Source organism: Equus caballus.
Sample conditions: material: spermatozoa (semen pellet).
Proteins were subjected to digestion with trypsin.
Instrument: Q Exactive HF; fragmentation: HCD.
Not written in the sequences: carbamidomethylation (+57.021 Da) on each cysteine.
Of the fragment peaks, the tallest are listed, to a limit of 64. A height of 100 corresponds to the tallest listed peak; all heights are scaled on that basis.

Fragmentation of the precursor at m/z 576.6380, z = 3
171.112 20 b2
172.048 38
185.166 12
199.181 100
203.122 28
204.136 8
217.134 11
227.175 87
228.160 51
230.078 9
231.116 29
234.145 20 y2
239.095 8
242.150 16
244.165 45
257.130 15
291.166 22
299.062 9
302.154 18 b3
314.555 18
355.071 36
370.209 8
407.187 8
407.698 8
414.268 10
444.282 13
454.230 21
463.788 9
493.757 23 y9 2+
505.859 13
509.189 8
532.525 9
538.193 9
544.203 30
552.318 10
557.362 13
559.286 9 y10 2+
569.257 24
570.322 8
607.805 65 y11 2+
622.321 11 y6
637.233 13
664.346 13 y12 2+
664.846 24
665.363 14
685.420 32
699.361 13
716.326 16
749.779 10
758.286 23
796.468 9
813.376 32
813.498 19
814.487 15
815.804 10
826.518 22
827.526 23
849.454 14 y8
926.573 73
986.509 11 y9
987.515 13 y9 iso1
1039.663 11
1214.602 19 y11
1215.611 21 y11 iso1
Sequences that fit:
1. GLMVIPMHNLGMSISK | 0.99
Modifications: none; Chemical formula: C75H130N20O20S3; Calculated monoisotopic mass: 1726.8932 Da; Precursor error: -0.6 ppm; Intensity explained: 19%; Backbone bonds with an ion: 9 of 15; From protein: ATP binding cassette subfamily A member 14 (ABCA14, F6UX18); Position in protein: 1183-1198; Organism: Equus caballus; Order not shown by the fragments: G1-L2, N9-L10, G11-I14, S15-K16